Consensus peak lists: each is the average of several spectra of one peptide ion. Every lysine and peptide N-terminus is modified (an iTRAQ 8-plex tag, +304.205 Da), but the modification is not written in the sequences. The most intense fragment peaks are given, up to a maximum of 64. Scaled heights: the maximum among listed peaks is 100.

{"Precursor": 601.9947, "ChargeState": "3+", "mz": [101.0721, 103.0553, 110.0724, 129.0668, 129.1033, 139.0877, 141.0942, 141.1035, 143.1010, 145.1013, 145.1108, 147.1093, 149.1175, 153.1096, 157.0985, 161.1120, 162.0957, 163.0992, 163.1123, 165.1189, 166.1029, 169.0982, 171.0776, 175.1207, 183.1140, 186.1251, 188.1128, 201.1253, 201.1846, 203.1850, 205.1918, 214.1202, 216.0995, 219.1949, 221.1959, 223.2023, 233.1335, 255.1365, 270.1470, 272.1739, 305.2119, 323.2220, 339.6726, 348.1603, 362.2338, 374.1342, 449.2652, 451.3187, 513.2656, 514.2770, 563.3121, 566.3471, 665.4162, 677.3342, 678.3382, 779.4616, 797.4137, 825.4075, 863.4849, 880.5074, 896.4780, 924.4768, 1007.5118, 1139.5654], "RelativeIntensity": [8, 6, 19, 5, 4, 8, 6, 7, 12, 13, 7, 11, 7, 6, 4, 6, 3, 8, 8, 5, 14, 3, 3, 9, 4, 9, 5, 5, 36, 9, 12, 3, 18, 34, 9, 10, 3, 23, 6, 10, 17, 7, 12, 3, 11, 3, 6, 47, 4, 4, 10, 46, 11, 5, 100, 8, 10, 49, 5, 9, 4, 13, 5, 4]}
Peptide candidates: {"GSNDFVTNVDK": "confident"}
Modified residues: only the fixed ones
Bonds covered: 10 of 10
Source protein: Nus factor SuhB (suhB, P0ADG4)
Location: 35-45
Taxon: Escherichia coli
Order not shown by the fragments: none
Ion assignments:
int VT-H2O: 183.11
int NV-CO: 186.13
int VT: 201.13
int NV: 214.12
int TN: 216.10
intact tag: 305.21
b1: 362.23
b2: 449.27
y1: 451.32
b3: 563.31
y2: 566.35
y3: 665.42
b4: 678.34
y4: 779.46
a5: 797.41
b5: 825.41
y5-NH3: 863.48
y5: 880.51
a6: 896.48
b6: 924.48
b7-H2O: 1007.51
b8: 1139.57

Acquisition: The sample is from Escherichia coli. Fragmented by HCD.